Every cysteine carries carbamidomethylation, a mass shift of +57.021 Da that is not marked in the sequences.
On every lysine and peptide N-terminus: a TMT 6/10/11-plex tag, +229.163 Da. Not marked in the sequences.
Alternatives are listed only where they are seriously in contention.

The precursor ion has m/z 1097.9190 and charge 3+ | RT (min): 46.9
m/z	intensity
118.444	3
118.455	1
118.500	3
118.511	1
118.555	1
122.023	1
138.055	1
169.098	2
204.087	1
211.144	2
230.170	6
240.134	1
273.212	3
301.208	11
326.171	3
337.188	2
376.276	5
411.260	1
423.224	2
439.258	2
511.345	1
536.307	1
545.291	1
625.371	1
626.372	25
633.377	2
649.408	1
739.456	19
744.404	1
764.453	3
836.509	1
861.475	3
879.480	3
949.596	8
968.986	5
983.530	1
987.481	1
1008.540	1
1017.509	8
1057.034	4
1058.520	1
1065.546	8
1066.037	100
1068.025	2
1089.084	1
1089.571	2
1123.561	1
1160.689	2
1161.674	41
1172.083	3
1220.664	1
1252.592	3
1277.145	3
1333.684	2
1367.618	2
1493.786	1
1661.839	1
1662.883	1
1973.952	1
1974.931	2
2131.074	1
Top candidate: APLDIPIPDPPPKDDEMETEQEK
How sure: firm, 99%
Next best: none found
Formula: C137[13C]12H238N29[15N]3O48S | Mass error: +4.6 ppm | Backbone bonds with an ion: 14 of 22 | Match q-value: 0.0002 | Measured neutral mass: 3290.735 Da | Order not fixed by the main ion series: P2-L3, P8-D9, P12-D14, M17-E20, Q21-E22
Assignments: 376.276 is y(1); 633.377 is y(3); 1123.561 is y(7); 1252.592 is y(8); 1367.618 is y(9); 968.986 is y(12)²⁺; 1017.509 is y(13)²⁺; 2131.074 is y(14); 1066.037 is y(14)²⁺; 1172.083 is y(16)²⁺; 1277.145 is y(18)²⁺; 1333.684 is y(19)²⁺; 301.208 is b(1); 511.345 is b(3); 626.372 is b(4); 739.456 is b(5); 836.509 is b(6); 949.596 is b(7); 1161.674 is b(9); 744.404 is y(4)-H2O; 1057.034 is y(14)-H2O²⁺; 273.212 is a(1); 211.144 is int PL; 326.171 is int PLD; 423.224 is int PIPD; 439.258 is int PLDI; 536.307 is int PLDIP; 764.453 is int PPPKD; 879.480 is int PPPKDD; 230.170 is whole tag

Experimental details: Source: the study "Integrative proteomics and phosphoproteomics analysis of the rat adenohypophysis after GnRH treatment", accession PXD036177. The biological material was derived from Rattus norvegicus. Conditions of this sample: material: adenohypophysis; multiplexed conditions: negative control and GnRH (gonadorelin) treated. The digestion used trypsin. The instrument was Q Exactive HF, and the fragmentation method was HCD.